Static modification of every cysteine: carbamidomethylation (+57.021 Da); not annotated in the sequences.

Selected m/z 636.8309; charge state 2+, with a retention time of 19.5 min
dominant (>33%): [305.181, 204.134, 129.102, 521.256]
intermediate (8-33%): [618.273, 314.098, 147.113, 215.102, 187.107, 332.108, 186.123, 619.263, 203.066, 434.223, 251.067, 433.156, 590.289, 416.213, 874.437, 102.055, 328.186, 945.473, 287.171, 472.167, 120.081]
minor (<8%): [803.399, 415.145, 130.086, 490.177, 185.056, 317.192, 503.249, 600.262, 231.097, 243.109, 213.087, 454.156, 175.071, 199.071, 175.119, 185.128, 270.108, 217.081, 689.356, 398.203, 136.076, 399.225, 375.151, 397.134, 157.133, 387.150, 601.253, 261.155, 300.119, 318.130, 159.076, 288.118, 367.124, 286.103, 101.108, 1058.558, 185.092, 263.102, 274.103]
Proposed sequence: DVLAANVSADAAR
Match confidence: confident
Runners-up: none
Matched intensity: 15% | Measured neutral mass: 1271.647 Da | Order not fixed by the main ion series: D1-V2, S8-D10
Assignments: 175.12 -> y1, 187.11 -> a2, 215.10 -> b2, 317.19 -> y3, 328.19 -> b3, 399.23 -> b4, 590.29 -> y6, 689.36 -> y7, 803.40 -> y8, 874.44 -> y9, 945.47 -> y10, 1058.56 -> y11

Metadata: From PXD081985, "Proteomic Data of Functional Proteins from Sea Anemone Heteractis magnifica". Proteolysis was carried out with trypsin. Data were collected with HCD fragmentation on Q Exactive.